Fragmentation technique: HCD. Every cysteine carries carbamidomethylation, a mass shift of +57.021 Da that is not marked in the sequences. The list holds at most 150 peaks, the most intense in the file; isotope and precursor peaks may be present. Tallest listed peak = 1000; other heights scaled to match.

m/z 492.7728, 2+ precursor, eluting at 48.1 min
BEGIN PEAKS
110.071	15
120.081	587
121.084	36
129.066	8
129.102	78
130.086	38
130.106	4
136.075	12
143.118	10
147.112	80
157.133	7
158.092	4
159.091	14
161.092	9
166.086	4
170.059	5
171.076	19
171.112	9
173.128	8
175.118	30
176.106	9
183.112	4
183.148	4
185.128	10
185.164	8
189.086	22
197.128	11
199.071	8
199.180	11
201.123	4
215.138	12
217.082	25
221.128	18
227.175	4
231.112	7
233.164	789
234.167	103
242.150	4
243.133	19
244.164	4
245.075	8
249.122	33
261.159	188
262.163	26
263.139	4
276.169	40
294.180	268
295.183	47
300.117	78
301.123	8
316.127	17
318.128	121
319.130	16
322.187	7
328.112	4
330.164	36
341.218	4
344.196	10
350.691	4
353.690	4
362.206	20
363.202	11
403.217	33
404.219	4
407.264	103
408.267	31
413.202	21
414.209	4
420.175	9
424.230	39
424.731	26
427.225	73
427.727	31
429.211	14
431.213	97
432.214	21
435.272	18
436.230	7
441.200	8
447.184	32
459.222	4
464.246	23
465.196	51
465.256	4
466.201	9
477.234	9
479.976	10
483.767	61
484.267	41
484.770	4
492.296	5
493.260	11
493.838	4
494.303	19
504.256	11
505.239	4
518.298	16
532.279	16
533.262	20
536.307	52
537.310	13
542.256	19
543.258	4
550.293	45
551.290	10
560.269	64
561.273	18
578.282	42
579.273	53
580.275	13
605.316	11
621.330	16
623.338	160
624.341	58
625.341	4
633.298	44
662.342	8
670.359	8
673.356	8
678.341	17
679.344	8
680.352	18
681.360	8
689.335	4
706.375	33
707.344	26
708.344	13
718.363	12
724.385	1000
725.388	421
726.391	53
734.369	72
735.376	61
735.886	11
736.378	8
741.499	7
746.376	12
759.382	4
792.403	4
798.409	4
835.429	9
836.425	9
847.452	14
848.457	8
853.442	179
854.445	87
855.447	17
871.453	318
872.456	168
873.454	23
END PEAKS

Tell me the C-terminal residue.
Residue: lysine (K).

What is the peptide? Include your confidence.
#1 LFTSEIFK (99%)

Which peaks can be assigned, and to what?
147.112 y1, 294.180 y2, 407.264 y3, 536.307 y4, 623.338 y5, 724.385 y6, 871.453 y7, 436.230 y7++, 261.159 b2, 362.206 b3, 578.282 b5, 129.102 y1-H2O, 130.086 y1-NH3, 276.169 y2-H2O, 518.298 y4-H2O, 706.375 y6-H2O, 353.690 y6-H2O++, 853.442 y7-H2O, 427.225 y7-H2O++, 344.196 b3-H2O, 560.269 b5-H2O, 673.356 b6-H2O, 233.164 a2, 483.767 precursor-H2O++, 161.092 internal TS-CO, 171.076 internal TS-H2O, 189.086 internal TS, 199.071 internal SE-H2O, 215.138 internal EI-CO, 217.082 internal SE, 221.128 internal FT-CO, 231.112 internal FT-H2O, 243.133 internal EI, 249.122 internal FT, 300.117 internal TSE-H2O, 318.128 internal TSE, 330.164 internal SEI, 431.213 internal TSEI, 465.196 internal FTSE, 477.234 internal SEIF, 120.081 Imm-F, 121.084 Imm-F iso1, 130.106 y1-H2O iso1, 234.167 a2 iso1, 262.163 b2 iso1, 295.183 y2 iso1, 301.123 internal TSE-H2O iso1, 319.130 internal TSE iso1, 408.267 y3 iso1, 427.727 y7-H2O++ iso1, 432.214 internal TSEI iso1, 466.201 internal FTSE iso1, 484.267 precursor-H2O++ iso1, 484.770 precursor-H2O++ iso2, 537.310 y4 iso1, 561.273 b5-H2O iso1, 624.341 y5 iso1, 625.341 y5 iso2, 725.388 y6 iso1, 726.391 y6 iso2, 854.445 y7-H2O iso1, 855.447 y7-H2O iso2, 872.456 y7 iso1, 873.454 y7 iso2

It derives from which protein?
tRNA (uracil-5-)-methyltransferase homolog A (TRMT2A, Q8IZ69), residues 67 to 74.

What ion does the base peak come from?
Assignment for m/z 724.385: y6, i.e. the last 6 residues (TSEIFK), charge 1+.

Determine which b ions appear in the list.
b2, b3 and b5.